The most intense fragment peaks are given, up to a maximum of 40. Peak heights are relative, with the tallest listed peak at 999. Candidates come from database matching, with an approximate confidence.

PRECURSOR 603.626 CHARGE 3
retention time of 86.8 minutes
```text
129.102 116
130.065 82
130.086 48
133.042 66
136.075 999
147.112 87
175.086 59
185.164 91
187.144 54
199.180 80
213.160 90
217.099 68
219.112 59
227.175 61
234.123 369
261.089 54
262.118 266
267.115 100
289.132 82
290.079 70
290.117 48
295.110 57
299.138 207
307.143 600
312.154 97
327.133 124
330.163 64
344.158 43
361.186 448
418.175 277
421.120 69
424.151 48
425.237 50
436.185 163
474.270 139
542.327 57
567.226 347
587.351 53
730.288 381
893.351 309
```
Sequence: NFVLLDTLYYMEC[Carbamidomethyl]K
Estimated confidence: 99%
Molecular formula: C83H125N17O24S2
Monoisotopic mass: 1807.8525 Da
Precursor neutral mass: 1807.856 Da
Residues whose order the peaks leave open: N1-F2, D6-L8
Peaks accounted for: 136.075 [imm Y], 307.143 [y2], 361.186 [b3], 730.288 [y5], 234.123 [a2], 567.226 [y4], 893.351 [y6], 418.175 [y3-H2O], 262.118 [b2], 299.138 [int. YY-CO], 436.185 [y3], 474.270 [b4], 327.133 [int. YY], 129.102 [y1-H2O], 267.115 [int. YM-CO], 312.154 [int. LDT-H2O], 185.164 [int. VL-CO], 213.160 [int. VL], 147.112 [y1], 289.132 [y2-H2O], 199.180 [int. LL-CO], 290.079 [int. EC[Carbamidomethyl]], 421.120 [int. MEC[Carbamidomethyl]], 133.042 [imm C(cam)], 330.163 [int. LDT], 227.175 [int. LL], 295.110 [int. YM], 261.089 [int. ME], 587.351 [b5], 424.151 [int. YME], 130.086 [y1-NH3], 290.117 [y2-NH3], 344.158 [b3-NH3]

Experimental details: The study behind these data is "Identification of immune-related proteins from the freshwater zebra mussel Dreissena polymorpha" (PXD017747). The analysed material came from Dreissena polymorpha. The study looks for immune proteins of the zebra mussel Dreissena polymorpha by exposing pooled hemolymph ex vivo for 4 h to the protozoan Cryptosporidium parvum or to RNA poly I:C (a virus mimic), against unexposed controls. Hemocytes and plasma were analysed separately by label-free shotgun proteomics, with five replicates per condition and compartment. Peptides were generated by digestion with trypsin. MS/MS acquired on Q Exactive HF.